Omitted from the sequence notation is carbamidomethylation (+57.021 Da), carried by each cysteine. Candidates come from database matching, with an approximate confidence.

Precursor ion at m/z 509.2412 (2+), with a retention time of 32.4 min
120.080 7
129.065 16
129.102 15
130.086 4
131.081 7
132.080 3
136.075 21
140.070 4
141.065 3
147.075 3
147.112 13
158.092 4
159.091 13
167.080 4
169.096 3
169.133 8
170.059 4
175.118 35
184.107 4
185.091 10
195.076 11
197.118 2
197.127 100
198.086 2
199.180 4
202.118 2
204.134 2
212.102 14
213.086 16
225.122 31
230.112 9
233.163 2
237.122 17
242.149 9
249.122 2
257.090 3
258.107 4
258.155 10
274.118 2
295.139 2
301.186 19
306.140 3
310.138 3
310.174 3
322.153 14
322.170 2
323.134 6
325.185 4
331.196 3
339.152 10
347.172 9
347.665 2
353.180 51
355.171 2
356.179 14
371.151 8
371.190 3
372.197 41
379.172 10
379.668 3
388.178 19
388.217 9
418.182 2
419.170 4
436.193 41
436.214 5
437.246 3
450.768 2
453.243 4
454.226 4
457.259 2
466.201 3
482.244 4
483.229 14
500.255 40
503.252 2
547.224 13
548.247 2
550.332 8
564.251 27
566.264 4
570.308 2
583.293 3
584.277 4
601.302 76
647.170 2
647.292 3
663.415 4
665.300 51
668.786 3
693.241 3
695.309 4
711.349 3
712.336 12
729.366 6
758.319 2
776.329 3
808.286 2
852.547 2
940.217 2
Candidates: {"[-17.0265]-QIQTQNM[+15.9949]R": "very strong, 99%"}
Modifications: cyclisation to pyroglutamate on the N-terminus and oxidation on M7
Monoisotopic mass: 1016.4709 Da
Precursor mass error: -3.0 ppm
Bond coverage: 6 of 7
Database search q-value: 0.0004
Protein match: Dolichyl-diphosphooligosaccharide--protein glycosyltransferase subunit 1 (OST1, P41543)
Species: Saccharomyces cerevisiae
Measured neutral mass: 1016.468 Da
Residues the ladder does not order: Q1-I2
Peak labels: 175.118 (y1) | 322.153 (y2) | 436.193 (y3) | 564.251 (y4) | 665.300 (y5) | 225.122 (b2) | 353.180 (b3) | 454.226 (b4) | 158.092 (y1-NH3) | 258.155 (y2-CH4SO) | 372.197 (y3-CH4SO) | 418.182 (y3-H2O) | 419.170 (y3-NH3) | 500.255 (y4-CH4SO) | 547.224 (y4-NH3) | 274.118 (y4-NH3++) | 601.302 (y5-CH4SO) | 647.292 (y5-H2O) | 776.329 (y6-NH3) | 388.178 (y6-H2O++) | 436.214 (b4-H2O) | 197.127 (a2) | 325.185 (a3)

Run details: This sample is of Saccharomyces cerevisiae origin. The study compares the two isoforms of the yeast oligosaccharyltransferase complex, containing either Ost3p or Ost6p, purified from engineered strains that express only one isoform. Mass spectrometry of the purified complexes measured glycosylation site occupancy (after EndoH treatment) and site-specific glycan profiles on the complex glycoproteins Stt3p, Wbp1p and Ost1p. Kinetic assays with synthetic peptides and lipid-linked oligosaccharides were done separately by UPLC. Sample conditions: strain: BY4742 derivative; material: purified oligosaccharyltransferase complex; genotype: OST3 complex only (ost6 deletion, OST3 overexpression, OST4-1D4 tag); extract: tryptic peptides, EndoH deglycosylated. Digest: trypsin. Instrument: Q Exactive, HCD.